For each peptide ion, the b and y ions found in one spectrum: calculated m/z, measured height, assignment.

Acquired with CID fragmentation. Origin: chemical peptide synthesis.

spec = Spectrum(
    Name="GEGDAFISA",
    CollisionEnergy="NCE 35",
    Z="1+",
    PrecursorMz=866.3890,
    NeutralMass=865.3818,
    mzs=np.array([359.12, 430.16, 437.24, 508.28, 577.23, 680.33, 690.31, 777.34, 809.37]),
    intensities=np.array([2, 1, 4, 2, 21, 5, 100, 39, 1]),
    ann=["b4", "b5", "y4", "y5", "b6", "y7", "b7", "b8", "y8"]
)

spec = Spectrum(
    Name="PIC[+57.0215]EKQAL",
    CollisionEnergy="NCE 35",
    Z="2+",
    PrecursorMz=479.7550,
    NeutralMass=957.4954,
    mzs=np.array([203.14, 211.14, 314.66, 331.20, 371.17, 374.69, 378.69, 414.21, 431.23, 459.29, 500.22, 588.34, 628.31, 748.37, 756.37, 827.41, 861.45]),
    intensities=np.array([7, 25, 4, 3, 16, 3, 4, 38, 4, 7, 11, 14, 13, 100, 11, 7, 9]),
    ann=["y2", "b2", "b5 2+", "y3", "b3", "y6 2+", "b6 2+", "b7 2+", "y7 2+", "y4", "b4", "y5", "b5", "y6", "b6", "b7", "y7"]
)

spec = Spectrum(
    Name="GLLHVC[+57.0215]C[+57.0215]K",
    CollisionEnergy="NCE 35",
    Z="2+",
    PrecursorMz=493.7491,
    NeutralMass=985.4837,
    mzs=np.array([147.11, 171.11, 211.13, 284.20, 307.14, 352.15, 408.70, 421.26, 465.24, 467.17, 520.32, 566.24, 680.35, 703.30, 816.39, 840.39]),
    intensities=np.array([2, 6, 2, 4, 8, 88, 100, 32, 13, 48, 27, 81, 11, 90, 22, 13]),
    ann=["y1", "b2", "b4 2+", "b3", "y2", "y5 2+", "y6 2+", "b4", "y7 2+", "y3", "b5", "y4", "b6", "y5", "y6", "b7"]
)

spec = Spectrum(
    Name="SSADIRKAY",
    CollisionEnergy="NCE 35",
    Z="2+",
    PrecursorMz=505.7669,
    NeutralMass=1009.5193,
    mzs=np.array([175.07, 182.08, 246.11, 253.12, 325.70, 361.14, 379.71, 381.21, 383.22, 415.23, 418.73, 462.25, 474.22, 537.31, 630.32, 650.40, 758.42, 765.43, 829.45, 836.46, 923.49]),
    intensities=np.array([12, 14, 2, 11, 35, 19, 4, 9, 15, 100, 69, 46, 4, 20, 9, 54, 24, 30, 8, 26, 1]),
    ann=["b2", "y1", "b3", "y2", "y5 2+", "b4", "b7 2+", "y3", "y6 2+", "b8 2+", "y7 2+", "y8 2+", "b5", "y4", "b6", "y5", "b7", "y6", "b8", "y7", "y8"]
)

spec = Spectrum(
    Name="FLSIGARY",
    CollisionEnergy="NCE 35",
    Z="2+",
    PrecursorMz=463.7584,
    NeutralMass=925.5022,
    mzs=np.array([182.08, 233.62, 261.16, 333.68, 338.18, 348.19, 373.22, 409.22, 518.30, 579.32, 666.36, 745.44, 779.44]),
    intensities=np.array([4, 42, 40, 2, 2, 10, 5, 5, 2, 12, 100, 6, 2]),
    ann=["y1", "y4 2+", "b2", "y6 2+", "y2", "b3", "b7 2+", "y3", "b5", "y5", "y6", "b7", "y7"]
)

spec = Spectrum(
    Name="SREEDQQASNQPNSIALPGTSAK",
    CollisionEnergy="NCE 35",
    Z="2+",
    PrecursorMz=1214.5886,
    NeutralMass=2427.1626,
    mzs=np.array([373.18, 406.23, 463.25, 502.23, 560.30, 578.32, 617.25, 637.27, 673.39, 685.80, 742.89, 744.43, 745.31, 778.41, 842.44, 857.51, 873.37, 878.40, 934.94, 944.41, 963.98, 1011.98, 1028.50, 1031.44, 1058.58, 1093.02, 1106.02, 1141.54, 1145.48, 1155.64, 1171.07, 1273.54, 1283.70, 1370.59, 1397.74, 1484.77, 1555.81, 1571.67, 1683.87, 1684.75, 1755.79, 1811.92, 1868.87, 1926.95, 1965.93]),
    intensities=np.array([2, 3, 1, 4, 78, 1, 44, 4, 13, 2, 2, 17, 7, 3, 2, 5, 9, 3, 2, 16, 4, 2, 2, 6, 4, 3, 4, 8, 11, 32, 3, 47, 3, 2, 7, 15, 8, 7, 2, 26, 28, 20, 100, 2, 1]),
    ann=["b3", "y4", "y5", "b4", "y6", "y12 2+", "b5", "b11 2+", "y7", "b12 2+", "y15 2+", "y8", "b6", "y16 2+", "y17 2+", "y9", "b7", "b16 2+", "b17 2+", "b8", "y19 2+", "b19 2+", "y20 2+", "b9", "y11", "y21 2+", "b21 2+", "b22 2+", "b10", "y12", "y22 2+", "b11", "y13", "b12", "y14", "y15", "y16", "b14", "y17", "b15", "b16", "y18", "b17", "y19", "b18"]
)

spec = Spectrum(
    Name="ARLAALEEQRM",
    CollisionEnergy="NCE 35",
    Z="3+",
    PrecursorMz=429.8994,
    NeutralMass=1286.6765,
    mzs=np.array([150.06, 217.61, 228.15, 242.16, 282.13, 298.70, 306.16, 341.23, 346.66, 363.22, 403.20, 412.27, 434.22, 438.72, 483.30, 491.77, 563.26, 569.82, 596.39, 692.30, 725.43]),
    intensities=np.array([7, 5, 2, 3, 20, 51, 21, 5, 36, 100, 17, 36, 9, 2, 42, 13, 83, 52, 54, 36, 18]),
    ann=["y1", "y3 2+", "b2", "b5 2+", "y4 2+", "b6 2+", "y2", "b3", "y5 2+", "b7 2+", "y6 2+", "b4", "y3", "y7 2+", "b5", "b9 2+", "y4", "b10 2+", "b6", "y5", "b7"]
)

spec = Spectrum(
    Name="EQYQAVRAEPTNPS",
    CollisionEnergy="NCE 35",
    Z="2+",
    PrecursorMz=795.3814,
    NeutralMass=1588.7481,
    mzs=np.array([317.15, 418.19, 515.25, 538.26, 549.23, 585.30, 586.79, 620.27, 637.31, 644.29, 666.83, 694.33, 715.33, 719.34, 730.86, 742.86, 871.43, 875.44, 946.47, 970.50, 1041.53, 1075.52, 1169.59, 1273.62, 1332.65, 1387.66]),
    intensities=np.array([4, 2, 82, 2, 2, 2, 2, 3, 5, 11, 6, 31, 11, 8, 10, 68, 18, 5, 10, 6, 6, 100, 3, 5, 4, 38]),
    ann=["y3", "y4", "y5", "b9 2+", "b4", "y11 2+", "b10 2+", "b5", "b11 2+", "y6", "y12 2+", "b12 2+", "y7", "b6", "y13 2+", "b13 2+", "y8", "b7", "b8", "y9", "y10", "b9", "y11", "b11", "y12", "b12"]
)

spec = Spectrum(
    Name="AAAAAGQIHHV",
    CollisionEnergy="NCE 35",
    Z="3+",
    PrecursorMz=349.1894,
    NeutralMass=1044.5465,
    mzs=np.array([143.08, 214.12, 381.21, 416.72, 452.24, 487.76]),
    intensities=np.array([9, 2, 6, 11, 100, 6]),
    ann=["b2", "b3", "y7 2+", "y8 2+", "y9 2+", "y10 2+"]
)

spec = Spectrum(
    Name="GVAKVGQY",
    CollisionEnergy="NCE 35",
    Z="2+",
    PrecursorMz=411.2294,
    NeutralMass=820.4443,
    mzs=np.array([157.10, 182.08, 228.13, 310.14, 320.69, 333.18, 356.23, 367.16, 455.30, 466.23, 512.32, 594.32, 640.38, 665.36]),
    intensities=np.array([26, 19, 6, 2, 5, 4, 6, 5, 7, 12, 3, 13, 33, 100]),
    ann=["b2", "y1", "b3", "y2", "b7 2+", "y6 2+", "b4", "y3", "b5", "y4", "b6", "y5", "b7", "y6"]
)

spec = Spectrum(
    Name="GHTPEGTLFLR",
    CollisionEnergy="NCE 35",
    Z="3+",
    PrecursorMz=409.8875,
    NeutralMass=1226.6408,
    mzs=np.array([175.12, 195.09, 218.14, 261.62, 274.68, 288.20, 296.14, 325.21, 340.65, 353.72, 397.20, 435.27, 470.73, 522.23, 527.27, 548.36, 579.25, 680.30, 706.42, 793.38]),
    intensities=np.array([4, 5, 9, 2, 21, 19, 2, 3, 14, 5, 69, 100, 13, 5, 3, 18, 3, 10, 1, 2]),
    ann=["y1", "b2", "y3 2+", "b5 2+", "y4 2+", "y2", "b3", "y5 2+", "b7 2+", "y6 2+", "b8 2+", "y3", "b9 2+", "b5", "b10 2+", "y4", "b6", "b7", "y6", "b8"]
)